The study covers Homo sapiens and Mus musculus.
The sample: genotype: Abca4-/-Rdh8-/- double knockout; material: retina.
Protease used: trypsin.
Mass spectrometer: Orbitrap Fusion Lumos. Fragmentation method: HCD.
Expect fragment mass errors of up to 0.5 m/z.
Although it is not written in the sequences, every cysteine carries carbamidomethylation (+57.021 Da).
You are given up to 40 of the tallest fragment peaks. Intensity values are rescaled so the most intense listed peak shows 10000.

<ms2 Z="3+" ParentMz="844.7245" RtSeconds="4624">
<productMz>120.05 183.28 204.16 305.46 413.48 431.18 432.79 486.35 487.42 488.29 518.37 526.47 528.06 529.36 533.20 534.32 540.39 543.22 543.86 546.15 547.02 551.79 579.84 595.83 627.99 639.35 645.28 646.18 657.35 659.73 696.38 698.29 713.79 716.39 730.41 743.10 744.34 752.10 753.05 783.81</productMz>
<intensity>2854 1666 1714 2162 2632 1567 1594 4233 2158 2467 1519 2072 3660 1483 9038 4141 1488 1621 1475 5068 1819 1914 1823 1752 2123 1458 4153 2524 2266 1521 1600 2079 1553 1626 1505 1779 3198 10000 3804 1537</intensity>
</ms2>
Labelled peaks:
579.84	b15(2+)
645.28	b6
657.35	y7-NH3
716.39	y16(2+)
Putative IDs: {"QQPPHGGGGGGGGGGGAAMDPASSGPSKAK": "60%"}